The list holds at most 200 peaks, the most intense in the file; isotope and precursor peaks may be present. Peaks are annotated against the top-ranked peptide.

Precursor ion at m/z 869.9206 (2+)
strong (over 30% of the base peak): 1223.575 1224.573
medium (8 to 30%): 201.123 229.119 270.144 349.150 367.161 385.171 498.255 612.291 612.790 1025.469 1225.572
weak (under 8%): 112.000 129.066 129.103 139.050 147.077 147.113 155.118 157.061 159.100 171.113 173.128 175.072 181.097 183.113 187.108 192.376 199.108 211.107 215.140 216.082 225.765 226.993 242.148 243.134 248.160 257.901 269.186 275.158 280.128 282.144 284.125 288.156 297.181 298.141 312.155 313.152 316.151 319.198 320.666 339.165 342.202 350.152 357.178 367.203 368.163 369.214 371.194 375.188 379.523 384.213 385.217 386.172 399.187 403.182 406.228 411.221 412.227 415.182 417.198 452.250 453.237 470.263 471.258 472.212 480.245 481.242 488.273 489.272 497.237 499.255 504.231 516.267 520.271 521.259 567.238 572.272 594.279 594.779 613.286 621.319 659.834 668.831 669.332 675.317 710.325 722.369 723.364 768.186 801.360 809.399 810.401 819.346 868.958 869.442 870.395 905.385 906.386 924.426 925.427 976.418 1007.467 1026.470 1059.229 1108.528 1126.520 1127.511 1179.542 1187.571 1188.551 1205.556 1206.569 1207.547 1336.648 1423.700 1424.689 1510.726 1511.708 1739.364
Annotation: 147.11 -> y1 | 248.16 -> y2 | 319.20 -> y3 | 406.23 -> y4 | 520.27 -> y5 | 621.32 -> y6 | 722.37 -> y7 | 809.40 -> y8 | 924.43 -> y9 | 1025.47 -> y10 | 1126.52 -> y11 | 1223.58 -> y12 | 612.29 -> y12++ | 1336.65 -> y13 | 668.83 -> y13++ | 1423.70 -> y14 | 1510.73 -> y15 | 229.12 -> b2 | 316.15 -> b3 | 403.18 -> b4 | 516.27 -> b5 | 129.10 -> y1-H2O | 1007.47 -> y10-H2O | 504.23 -> y10-H2O++ | 1205.56 -> y12-H2O | 659.83 -> y13-H2O++ | 211.11 -> b2-H2O | 298.14 -> b3-H2O | 385.17 -> b4-H2O | 498.26 -> b5-H2O | 201.12 -> a2 | 288.16 -> a3 | 375.19 -> a4 | 488.27 -> a5 | 147.08 -> internal SS-CO | 157.06 -> internal SS-H2O | 171.11 -> internal PT-CO | 175.07 -> internal SS | 181.10 -> internal PT-H2O | 187.11 -> internal VS | 199.11 -> internal PT | 415.18 -> internal PTTN(+0.98) | 386.17 -> b4-H2O 13C | 489.27 -> a5 13C | 499.26 -> b5-H2O 13C | 612.79 -> y12++ 13C | 613.29 -> y12++ 13C2 | 669.33 -> y13++ 13C | 810.40 -> y8 13C | 925.43 -> y9 13C | 1026.47 -> y10 13C | 1206.57 -> y12-H2O 13C | 1224.57 -> y12 13C | 1225.57 -> y12 13C2
Proposed sequence: EVSSLPTTN(+0.98)STTNSATK
Assignment confidence: 99%
Other contenders: none
Formula: C70H119N19O32
Mass error: -0.1 ppm
Protein's organism: Homo sapiens
Neutral mass: 1737.827 Da

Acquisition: The sample derives from Homo sapiens. Fragmentation was done with HCD.